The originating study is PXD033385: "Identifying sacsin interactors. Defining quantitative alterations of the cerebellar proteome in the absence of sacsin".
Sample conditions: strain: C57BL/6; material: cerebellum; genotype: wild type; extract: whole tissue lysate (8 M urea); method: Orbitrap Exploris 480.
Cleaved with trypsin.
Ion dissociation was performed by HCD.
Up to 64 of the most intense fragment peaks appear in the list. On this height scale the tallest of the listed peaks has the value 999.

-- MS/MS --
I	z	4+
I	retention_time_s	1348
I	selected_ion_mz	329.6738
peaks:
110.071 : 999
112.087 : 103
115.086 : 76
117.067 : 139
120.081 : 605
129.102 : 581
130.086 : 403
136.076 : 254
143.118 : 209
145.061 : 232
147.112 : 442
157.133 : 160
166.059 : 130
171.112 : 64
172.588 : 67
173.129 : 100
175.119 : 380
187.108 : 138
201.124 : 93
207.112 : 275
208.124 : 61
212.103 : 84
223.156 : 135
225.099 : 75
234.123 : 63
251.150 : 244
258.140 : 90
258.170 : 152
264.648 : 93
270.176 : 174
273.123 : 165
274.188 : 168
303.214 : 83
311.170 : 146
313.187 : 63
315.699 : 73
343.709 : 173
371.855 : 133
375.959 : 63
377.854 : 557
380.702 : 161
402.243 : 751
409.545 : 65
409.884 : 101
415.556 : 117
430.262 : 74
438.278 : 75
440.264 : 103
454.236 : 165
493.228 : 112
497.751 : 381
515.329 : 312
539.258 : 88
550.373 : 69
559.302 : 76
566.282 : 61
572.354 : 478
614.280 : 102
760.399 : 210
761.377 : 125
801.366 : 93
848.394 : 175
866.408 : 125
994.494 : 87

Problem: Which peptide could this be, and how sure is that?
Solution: ALHSFGIRDGDK, 99%

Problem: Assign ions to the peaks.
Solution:
immonium H 110.071
immonium F 120.081
y1-18 129.102
y10(3+) 377.854
y1 147.112
y1-17 130.086
y9(2+) 497.751
y7 760.399
y8(2+) 454.236
y7(2+) 380.702
a2 157.133
y11(3+) 415.556
immonium R-17 112.087
y9 994.494
y10(2+) 566.282

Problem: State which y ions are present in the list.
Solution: y1, y7, y8, y9, y10 and y11.

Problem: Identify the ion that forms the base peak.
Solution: What appears at m/z 110.071 is immonium H, namely the immonium ion of histidine.

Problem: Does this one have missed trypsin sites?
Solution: Count: 1. Location: after R8.